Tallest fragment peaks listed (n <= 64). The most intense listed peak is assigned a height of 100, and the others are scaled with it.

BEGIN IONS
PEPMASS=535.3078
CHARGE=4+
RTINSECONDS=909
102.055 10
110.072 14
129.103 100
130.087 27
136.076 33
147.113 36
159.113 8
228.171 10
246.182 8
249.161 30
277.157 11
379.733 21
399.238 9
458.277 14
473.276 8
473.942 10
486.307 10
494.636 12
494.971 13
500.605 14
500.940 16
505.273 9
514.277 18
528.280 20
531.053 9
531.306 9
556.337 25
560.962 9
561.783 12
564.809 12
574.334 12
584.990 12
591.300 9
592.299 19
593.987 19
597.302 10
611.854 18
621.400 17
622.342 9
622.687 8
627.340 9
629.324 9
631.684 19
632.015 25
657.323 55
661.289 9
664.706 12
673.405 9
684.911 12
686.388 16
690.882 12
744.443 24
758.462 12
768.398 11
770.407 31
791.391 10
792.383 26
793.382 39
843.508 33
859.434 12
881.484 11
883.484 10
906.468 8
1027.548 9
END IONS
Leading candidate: RIEEELKEPQKHYVLVK
Conf.: 99%
Mods: none; Formula: C97H160N26O28; Calculated monoisotopic mass: 2137.1895 Da; Explained intensity: 59%; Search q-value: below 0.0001; Protein match: Conserved hypothetical archaeal protein (MMP0091, Q6M127)
Fragment assignments:
immonium E: 102.055
immonium H: 110.072
y1-H2O: 129.103
y1-NH3: 130.087
immonium Y: 136.076
y1: 147.113
y2: 246.182
y6²⁺: 379.733
b3: 399.238
y12³⁺: 494.636
y12³⁺ isotope: 494.971
b8-H2O²⁺: 505.273
b8²⁺: 514.277
b4: 528.280
p-NH3⁴⁺: 531.053
p-NH3⁴⁺ isotope: 531.306
y9²⁺: 556.337
b13³⁺: 560.962
b14³⁺: 593.987
y10-H2O²⁺: 611.854
y5: 621.400
a5: 629.324
b15³⁺: 631.684
b15³⁺ isotope: 632.015
b5: 657.323
b16³⁺: 664.706
y11²⁺: 684.911
b11²⁺: 690.882
y6: 758.462
b6: 770.407
b7-NH3: 881.484
b8: 1027.548
Probable second peptide in the scan: VKVAVTGALGR/2 at m/z 535.84, with b2 228.171, y6 574.334, y7 673.405, y8 744.443, y9 843.508

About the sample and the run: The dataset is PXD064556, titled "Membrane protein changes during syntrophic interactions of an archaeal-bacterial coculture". Species listed for the study: Nitratidesulfovibrio vulgaris str. Hildenborough and Methanococcus maripaludis S2. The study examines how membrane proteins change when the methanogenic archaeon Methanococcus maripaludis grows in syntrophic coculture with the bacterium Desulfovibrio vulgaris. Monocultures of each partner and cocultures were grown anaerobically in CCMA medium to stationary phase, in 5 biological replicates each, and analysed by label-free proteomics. Digestion protease: trypsin. Setup: Orbitrap Exploris 480, HCD.